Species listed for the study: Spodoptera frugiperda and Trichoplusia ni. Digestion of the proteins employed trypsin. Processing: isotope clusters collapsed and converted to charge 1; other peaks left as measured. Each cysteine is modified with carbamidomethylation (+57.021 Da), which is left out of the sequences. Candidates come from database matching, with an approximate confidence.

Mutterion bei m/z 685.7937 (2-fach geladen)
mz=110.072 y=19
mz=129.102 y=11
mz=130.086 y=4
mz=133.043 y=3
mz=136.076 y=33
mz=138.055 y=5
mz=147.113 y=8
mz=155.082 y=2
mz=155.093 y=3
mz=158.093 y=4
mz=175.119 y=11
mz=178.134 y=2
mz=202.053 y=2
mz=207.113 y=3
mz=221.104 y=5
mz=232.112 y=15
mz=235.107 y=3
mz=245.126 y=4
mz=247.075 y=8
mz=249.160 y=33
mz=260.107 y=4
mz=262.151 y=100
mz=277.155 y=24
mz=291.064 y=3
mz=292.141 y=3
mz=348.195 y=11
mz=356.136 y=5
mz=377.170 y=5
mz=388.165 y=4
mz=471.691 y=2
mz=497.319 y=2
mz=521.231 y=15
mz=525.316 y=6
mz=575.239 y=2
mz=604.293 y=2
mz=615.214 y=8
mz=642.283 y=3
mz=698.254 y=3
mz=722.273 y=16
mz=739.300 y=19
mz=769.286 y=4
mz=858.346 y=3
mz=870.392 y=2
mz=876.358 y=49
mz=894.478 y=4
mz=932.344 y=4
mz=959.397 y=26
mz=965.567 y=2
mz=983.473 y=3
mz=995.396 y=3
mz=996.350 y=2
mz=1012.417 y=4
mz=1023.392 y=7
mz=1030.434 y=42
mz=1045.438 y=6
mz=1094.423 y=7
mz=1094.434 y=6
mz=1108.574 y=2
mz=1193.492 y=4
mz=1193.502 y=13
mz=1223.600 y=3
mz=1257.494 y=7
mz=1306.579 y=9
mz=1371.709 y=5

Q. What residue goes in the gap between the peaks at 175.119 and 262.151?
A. Gap 87.032: serine (S), residue mass 87.032.

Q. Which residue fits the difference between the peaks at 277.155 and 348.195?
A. It works out to 71.040, which fits alanine (A) (residue mass 71.037).

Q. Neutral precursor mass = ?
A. By the relation M = (m/z − 1.00728) × 2, M is 1369.573 Da.

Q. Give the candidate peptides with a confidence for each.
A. IYAM(ox)HW(diox)GSDSR
Confidence: high

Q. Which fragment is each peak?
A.
110.072,immonium H
136.076,immonium Y
158.093,y1-NH3
175.119,y1
207.113,int. YA-CO
235.107,int. YA
245.126,y2-NH3
249.160,a2
262.151,y2
277.155,b2
348.195,b3
356.136,int. HW(diox)
521.231,y5
722.273,y6-NH3
739.300,y6
858.346,y7-H2O
876.358,y7
959.397,y8-CH4SO
1023.392,y8
1030.434,y9-CH4SO
1045.438,b9-CH4SO
1094.434,y9
1193.502,y10-CH4SO
1257.494,y10

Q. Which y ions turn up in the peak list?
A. y1, y2, y5, y6, y7, y8, y9 and y10.

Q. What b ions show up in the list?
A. b2 and b3.

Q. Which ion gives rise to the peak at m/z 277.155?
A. The peak at m/z 277.155 belongs to b2, i.e. the first 2 residues (IY), charge 1+.

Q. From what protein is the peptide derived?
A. Guanine nucleotide-binding protein subunit beta-1 (LOC118281899, A0A2H1WJ95, Spodoptera frugiperda), residues 61 to 71 (shared; other genes: 1).